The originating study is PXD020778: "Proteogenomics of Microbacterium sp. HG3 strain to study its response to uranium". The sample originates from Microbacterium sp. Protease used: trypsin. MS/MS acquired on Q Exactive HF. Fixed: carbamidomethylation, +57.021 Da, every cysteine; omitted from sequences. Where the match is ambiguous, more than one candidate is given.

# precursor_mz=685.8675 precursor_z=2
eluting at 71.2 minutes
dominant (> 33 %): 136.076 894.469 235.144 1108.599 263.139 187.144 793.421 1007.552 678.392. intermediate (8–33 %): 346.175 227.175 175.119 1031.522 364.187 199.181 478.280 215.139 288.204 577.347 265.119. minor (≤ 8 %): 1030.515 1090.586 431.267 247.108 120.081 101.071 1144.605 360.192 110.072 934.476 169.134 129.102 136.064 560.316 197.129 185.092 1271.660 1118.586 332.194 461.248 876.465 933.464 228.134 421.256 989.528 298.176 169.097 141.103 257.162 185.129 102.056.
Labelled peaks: y1 175.119; y3 421.256; y4 478.280; y5 577.347; y6 678.392; y7 793.421; y8 894.469; y9 1007.552; y10 1108.599; y11 1271.660; b2 263.139; b3 364.187; y2-NH3 257.162; y4-NH3 461.248; y8-H2O 876.465; y10-H2O 1090.586; b3-H2O 346.175; a2 235.144; int. TL-CO 187.144; int. TL-H2O 197.129; int. TL 215.139; int. YT-H2O 247.108; int. YT 265.119; imm F 120.081; imm Y 136.076
Call: VYTLTDTVGFVR - favoured / VYTITDTVGFVR - outside chance